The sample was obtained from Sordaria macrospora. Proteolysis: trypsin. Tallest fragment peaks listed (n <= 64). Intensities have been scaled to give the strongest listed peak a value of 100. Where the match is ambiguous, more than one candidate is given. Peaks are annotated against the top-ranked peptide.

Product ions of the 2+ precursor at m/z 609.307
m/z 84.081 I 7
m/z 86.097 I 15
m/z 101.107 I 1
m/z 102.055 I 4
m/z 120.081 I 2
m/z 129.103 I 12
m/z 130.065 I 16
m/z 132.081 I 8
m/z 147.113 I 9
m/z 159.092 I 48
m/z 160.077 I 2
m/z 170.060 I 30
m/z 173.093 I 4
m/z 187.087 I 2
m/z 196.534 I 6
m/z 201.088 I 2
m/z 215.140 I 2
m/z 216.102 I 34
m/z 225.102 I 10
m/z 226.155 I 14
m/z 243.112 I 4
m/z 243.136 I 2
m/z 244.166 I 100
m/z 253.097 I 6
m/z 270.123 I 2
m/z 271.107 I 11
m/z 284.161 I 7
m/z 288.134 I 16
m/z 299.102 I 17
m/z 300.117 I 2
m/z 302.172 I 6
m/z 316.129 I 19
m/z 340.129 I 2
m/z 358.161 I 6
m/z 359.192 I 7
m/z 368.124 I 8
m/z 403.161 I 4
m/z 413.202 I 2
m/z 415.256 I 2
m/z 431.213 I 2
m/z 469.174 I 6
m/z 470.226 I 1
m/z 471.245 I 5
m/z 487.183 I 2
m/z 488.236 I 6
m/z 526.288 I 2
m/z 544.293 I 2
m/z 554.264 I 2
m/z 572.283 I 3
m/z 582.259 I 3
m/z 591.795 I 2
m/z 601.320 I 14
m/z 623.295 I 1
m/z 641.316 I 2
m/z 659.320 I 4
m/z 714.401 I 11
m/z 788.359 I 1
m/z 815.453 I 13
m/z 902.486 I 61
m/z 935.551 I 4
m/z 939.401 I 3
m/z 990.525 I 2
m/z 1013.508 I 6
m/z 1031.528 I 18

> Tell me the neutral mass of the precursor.
A neutral mass of 1216.599 Da follows from (m/z − 1.00728) × 2.

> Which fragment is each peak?
147.113 [y1], 244.166 [y2], 359.192 [y3], 488.236 [y4], 601.320 [y5], 714.401 [y6], 815.453 [y7], 902.486 [y8], 1031.528 [y9], 316.129 [b2], 403.161 [b3], 129.103 [y1-H2O], 226.155 [y2-H2O], 470.226 [y4-H2O], 1013.508 [y9-H2O], 288.134 [a2], 215.140 [internal-TL], 243.136 [internal-LE], 284.161 [internal-STL-H2O], 302.172 [internal-STL], 358.161 [internal-LED], 415.256 [internal-STLL], 431.213 [internal-ESTL], 471.245 [internal-LLED], 84.081 [immonium K-NH3], 86.097 [immonium L/I], 101.107 [immonium K], 102.055 [immonium E], 159.092 [immonium W]

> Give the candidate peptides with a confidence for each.
  WESTLLEDPK, 0.99

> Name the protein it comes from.
Cysteine proteinase 1, mitochondrial (SMACR_01602, A0A8S9A574), residues 58 to 67.

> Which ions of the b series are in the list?
b2 and b3.

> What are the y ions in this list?
y1, y2, y3, y4, y5, y6, y7, y8 and y9.

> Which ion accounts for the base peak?
Ion y2 is the peak at m/z 244.166: the last 2 residues (PK), charge 1+.